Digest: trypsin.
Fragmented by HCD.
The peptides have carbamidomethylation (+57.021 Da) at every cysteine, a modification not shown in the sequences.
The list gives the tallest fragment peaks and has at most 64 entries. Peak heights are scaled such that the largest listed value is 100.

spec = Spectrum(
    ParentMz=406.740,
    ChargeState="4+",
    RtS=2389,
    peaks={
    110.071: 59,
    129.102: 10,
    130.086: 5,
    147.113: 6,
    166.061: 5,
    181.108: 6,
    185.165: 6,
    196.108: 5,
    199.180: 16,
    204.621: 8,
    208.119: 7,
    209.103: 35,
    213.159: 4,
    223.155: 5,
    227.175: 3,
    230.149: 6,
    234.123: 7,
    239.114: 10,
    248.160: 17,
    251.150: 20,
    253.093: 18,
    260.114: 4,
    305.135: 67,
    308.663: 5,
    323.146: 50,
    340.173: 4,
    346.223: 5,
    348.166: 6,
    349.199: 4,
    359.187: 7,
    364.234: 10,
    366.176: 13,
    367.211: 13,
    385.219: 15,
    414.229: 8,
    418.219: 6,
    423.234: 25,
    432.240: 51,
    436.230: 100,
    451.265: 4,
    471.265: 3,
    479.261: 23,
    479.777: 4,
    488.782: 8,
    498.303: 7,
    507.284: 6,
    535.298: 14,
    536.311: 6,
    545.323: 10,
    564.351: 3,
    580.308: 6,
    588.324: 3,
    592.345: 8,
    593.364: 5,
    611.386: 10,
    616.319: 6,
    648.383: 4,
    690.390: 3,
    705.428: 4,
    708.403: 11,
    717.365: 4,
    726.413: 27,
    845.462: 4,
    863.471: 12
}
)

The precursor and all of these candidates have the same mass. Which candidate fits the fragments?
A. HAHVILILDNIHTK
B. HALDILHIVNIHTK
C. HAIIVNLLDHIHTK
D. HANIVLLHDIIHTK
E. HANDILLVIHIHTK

D: HANIVLLHDIIHTK. Matches (b and y ions) = 5 for A, 5 for B, 9 for C, 16 for D and 6 for E.

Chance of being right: 0.99
Fragment assignments: 110.071 (imm. H), 129.102 (y1-H2O+), 130.086 (y1-NH3+), 147.113 (y1+), 181.108 (a2+), 185.165 (IV-CO internal), 199.180 (LL-CO internal), 209.103 (b2+), 213.159 (IV internal), 223.155 (LH-CO internal), 227.175 (LL internal), 230.149 (y2-H2O+), 239.114 (HT internal), 248.160 (y2+), 251.150 (LH internal), 253.093 (HD internal), 305.135 (b3-H2O+), 323.146 (b3+), 364.234 (LLH internal), 366.176 (LHD internal), 367.211 (y3-H2O+), 385.219 (y3+), 418.219 (b4-H2O+), 423.234 (y7-H2O++), 432.240 (y7++), 436.230 (b4+), 479.261 (LLHD internal), 479.777 (y8-H2O++), 488.782 (y8++), 498.303 (y4+), 507.284 (b9++), 535.298 (b5+), 545.323 (y9++), 611.386 (y5+), 648.383 (b6+), 708.403 (y6-H2O+), 726.413 (y6+), 845.462 (y7-H2O+), 863.471 (y7+)